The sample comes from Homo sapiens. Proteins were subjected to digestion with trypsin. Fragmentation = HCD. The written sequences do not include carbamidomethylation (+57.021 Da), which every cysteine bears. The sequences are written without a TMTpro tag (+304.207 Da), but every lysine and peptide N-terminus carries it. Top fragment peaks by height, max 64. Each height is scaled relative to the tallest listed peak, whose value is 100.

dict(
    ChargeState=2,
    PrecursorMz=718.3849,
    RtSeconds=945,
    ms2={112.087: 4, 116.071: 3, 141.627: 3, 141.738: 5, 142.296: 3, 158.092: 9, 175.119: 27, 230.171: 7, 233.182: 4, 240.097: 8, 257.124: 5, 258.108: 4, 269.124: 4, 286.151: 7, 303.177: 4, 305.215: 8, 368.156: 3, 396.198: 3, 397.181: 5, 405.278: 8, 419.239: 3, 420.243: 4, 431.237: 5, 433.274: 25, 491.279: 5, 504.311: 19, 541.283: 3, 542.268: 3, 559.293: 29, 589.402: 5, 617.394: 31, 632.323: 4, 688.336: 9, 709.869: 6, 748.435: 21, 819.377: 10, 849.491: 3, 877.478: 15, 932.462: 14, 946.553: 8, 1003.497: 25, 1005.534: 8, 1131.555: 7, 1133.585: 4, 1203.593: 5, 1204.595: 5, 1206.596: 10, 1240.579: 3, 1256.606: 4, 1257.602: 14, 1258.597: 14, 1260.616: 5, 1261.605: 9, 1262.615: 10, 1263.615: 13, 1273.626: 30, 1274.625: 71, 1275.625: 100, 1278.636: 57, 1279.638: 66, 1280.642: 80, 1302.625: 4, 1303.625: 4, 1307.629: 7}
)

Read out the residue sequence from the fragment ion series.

The precursor m/z of 718.3849 at charge 2+ translates to a neutral mass of 1434.755 Da.

y series read C-terminus first; origin at water plus a proton (19.018):
y1 175.119: +156.101 = R
y2 303.177: +128.058 = Q
y3 431.237: +128.060 = Q
y4 559.293: +128.056 = Q
y5 688.336: +129.043 = E
y6 819.377: +131.041 = M
y7 932.462: +113.085 = L/I
y8 1003.497: +71.035 = A
From the last y ion to the whole peptide (MH+): 432.27 = Q with the terminal +304.21

Reading from the N-terminal end, the b series starts at a proton (1.007):
b1 433.274: +432.267 = Q with the terminal +304.21
b2 504.311: +71.037 = A
b3 617.394: +113.083 = L/I
b4 748.435: +131.041 = M
b5 877.478: +129.043 = E
b6 1005.534: +128.056 = Q
b7 1133.585: +128.051 = Q
Interval from the last b ion to the full peptide (MH+ less H2O): 284.17 = a gap that may be Q + R (this step gives no order)

The peptide comes out as QALMEQQQR, calculated mass 1434.757 Da. These steps cannot tell L from I.

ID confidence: 99%
Peak assignments:
m/z 112.09: imm(R-NH3)
m/z 158.09: y1-NH3
m/z 175.12: y1
m/z 286.15: y2-NH3
m/z 303.18: y2
m/z 305.22: whole tag
m/z 405.28: a1
m/z 431.24: y3
m/z 433.27: b1
m/z 504.31: b2
m/z 541.28: y4-H2O
m/z 542.27: y4-NH3
m/z 559.29: y4
m/z 589.40: a3
m/z 617.39: b3
m/z 688.34: y5
m/z 709.87: p-NH3 2+
m/z 748.44: b4
m/z 819.38: y6
m/z 877.48: b5
m/z 932.46: y7
m/z 1003.50: y8
m/z 1005.53: b6
m/z 1133.59: b7